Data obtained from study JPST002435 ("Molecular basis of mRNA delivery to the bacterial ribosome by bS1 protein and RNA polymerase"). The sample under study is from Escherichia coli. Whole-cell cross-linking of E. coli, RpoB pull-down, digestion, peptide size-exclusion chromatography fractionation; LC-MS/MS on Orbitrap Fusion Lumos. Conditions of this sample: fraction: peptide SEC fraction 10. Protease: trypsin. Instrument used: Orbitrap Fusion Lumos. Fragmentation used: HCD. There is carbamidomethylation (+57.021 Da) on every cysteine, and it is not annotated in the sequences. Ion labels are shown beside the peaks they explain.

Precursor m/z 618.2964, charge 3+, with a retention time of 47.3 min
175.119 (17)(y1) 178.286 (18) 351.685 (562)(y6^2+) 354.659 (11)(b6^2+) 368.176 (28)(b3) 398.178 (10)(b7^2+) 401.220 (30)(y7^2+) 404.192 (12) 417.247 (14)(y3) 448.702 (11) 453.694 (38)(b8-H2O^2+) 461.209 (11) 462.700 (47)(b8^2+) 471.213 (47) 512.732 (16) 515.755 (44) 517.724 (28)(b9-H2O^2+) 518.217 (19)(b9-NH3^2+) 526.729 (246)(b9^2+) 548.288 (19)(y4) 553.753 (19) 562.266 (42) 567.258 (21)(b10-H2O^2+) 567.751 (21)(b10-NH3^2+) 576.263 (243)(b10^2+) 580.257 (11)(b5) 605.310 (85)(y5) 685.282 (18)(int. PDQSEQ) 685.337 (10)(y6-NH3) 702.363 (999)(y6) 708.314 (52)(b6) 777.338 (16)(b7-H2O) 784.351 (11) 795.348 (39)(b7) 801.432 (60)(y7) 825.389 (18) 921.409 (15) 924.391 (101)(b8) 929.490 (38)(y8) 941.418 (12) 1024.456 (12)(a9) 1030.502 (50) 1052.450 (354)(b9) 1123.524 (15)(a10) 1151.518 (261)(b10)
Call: MVHPDQSEQVPGMIER
Certainty: very high, 99%
Mods: none
Elemental formula: C77H125N23O26S2
Mass error: +3.6 ppm
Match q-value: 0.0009
Source protein: Small ribosomal subunit protein bS6 (rpsF, P0A4D1)
Protein positions: 9-24
Species: Escherichia coli
Observed mass: 1851.867 Da
Peptide ends: one end was not made by the enzyme
Residues the ladder does not order: M1-H3, P4-D5, I14-E15